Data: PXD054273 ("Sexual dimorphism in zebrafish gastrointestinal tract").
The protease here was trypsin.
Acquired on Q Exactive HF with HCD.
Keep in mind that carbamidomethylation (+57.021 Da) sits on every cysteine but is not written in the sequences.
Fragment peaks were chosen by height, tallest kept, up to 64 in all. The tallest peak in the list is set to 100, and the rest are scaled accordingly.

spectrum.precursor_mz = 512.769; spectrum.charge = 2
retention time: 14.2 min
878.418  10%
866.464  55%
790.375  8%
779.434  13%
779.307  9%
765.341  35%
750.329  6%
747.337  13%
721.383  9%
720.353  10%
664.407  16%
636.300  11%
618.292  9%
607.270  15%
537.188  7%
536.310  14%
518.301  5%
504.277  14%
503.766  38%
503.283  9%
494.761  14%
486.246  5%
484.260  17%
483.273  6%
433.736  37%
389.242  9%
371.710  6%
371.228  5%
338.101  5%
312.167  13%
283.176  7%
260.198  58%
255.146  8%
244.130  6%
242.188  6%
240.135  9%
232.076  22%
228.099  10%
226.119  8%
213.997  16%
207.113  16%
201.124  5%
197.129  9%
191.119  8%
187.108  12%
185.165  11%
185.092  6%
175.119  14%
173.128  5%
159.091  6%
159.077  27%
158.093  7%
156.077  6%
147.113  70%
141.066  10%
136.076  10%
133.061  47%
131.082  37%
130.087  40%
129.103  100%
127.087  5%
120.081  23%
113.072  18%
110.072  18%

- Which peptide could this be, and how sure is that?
  GTSDKFELK
Match probability: 99%

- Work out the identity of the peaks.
  147.11 = y1 +K | 260.20 = y2 +L | 389.24 = y3 +E | 536.31 = y4 +F | 664.41 = y5 +K | 779.43 = y6 +D | 866.46 = y7 +S | 433.74 = y7²⁺ | 484.26 = y8²⁺ +T | 159.08 = b2 +GT | 636.30 = b6 | 765.34 = b7 +E | 129.10 = y1-H2O | 130.09 = y1-NH3 | 242.19 = y2-H2O | 371.23 = y3-H2O | 518.30 = y4-H2O | 141.07 = b2-H2O | 228.10 = b3-H2O | 618.29 = b6-H2O | 747.34 = b7-H2O | 131.08 = a2 | 503.77 = parent-H2O²⁺ | 244.13 = internal DK | 120.08 = immonium F

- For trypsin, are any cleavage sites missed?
  Yes: after K5 (1 in all).